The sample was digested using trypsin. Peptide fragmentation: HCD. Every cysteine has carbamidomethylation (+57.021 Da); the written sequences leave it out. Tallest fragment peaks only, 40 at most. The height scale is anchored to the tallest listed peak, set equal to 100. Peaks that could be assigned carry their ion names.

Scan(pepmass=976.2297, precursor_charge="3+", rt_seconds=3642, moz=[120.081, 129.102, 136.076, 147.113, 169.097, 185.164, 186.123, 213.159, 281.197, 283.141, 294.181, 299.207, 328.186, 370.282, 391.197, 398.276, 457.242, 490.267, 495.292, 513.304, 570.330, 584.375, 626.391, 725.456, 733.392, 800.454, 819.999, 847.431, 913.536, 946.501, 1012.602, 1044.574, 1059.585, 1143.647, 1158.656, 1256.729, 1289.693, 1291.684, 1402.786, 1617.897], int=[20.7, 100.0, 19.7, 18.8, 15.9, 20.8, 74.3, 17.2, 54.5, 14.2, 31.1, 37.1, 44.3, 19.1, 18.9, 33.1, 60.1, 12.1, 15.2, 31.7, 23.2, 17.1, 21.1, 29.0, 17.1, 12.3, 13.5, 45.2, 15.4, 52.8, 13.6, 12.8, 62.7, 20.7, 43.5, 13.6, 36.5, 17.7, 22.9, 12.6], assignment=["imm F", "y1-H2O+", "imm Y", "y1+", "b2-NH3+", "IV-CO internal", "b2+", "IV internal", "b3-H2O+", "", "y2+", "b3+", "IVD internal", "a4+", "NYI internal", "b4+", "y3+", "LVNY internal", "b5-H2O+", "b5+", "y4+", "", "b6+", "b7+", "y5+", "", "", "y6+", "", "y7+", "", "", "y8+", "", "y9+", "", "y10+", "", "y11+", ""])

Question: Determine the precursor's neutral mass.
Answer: 2925.667 Da, obtained as 3 × (m/z − 1.00728).

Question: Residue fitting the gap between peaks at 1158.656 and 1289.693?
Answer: A residue mass of 131.040, that of methionine (M), matches the observed gap of 131.037.

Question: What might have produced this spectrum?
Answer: GKIVDLVSELKKDVLMVLVNYIYFK 99%

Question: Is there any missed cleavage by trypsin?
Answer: The number of missed sites is 3: after K2, K11 and K12.